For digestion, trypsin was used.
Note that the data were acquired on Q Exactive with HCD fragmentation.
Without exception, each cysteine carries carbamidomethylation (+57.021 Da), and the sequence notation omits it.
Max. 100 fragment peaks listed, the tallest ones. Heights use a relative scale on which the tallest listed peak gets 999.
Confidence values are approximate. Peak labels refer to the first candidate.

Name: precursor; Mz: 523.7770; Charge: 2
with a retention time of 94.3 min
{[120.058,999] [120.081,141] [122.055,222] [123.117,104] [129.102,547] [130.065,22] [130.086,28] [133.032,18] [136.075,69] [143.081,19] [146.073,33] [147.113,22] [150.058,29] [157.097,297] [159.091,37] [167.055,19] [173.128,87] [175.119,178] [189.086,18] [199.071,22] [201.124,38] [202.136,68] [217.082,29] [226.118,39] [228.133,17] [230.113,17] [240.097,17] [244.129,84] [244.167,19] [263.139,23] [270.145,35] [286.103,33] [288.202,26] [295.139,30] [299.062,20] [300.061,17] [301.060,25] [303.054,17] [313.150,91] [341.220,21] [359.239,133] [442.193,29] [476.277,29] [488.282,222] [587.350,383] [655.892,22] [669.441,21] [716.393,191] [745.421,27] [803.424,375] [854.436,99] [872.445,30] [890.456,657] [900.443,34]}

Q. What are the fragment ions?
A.
175.119,y1
288.202,y2
359.239,y3
488.282,y4
587.350,y5
716.393,y6
803.424,y7
890.456,y8
157.097,b1
244.129,b2
226.118,b2-H2O
313.150,b3-H2O
442.193,b4-H2O
129.102,a1
189.086,int(SE-CO)
199.071,int(SE-H2O)
217.082,int(SE)

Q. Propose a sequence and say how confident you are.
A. [Carbamyl]-LSSEVEALR
How sure: good, 85%
Competing matches: nothing close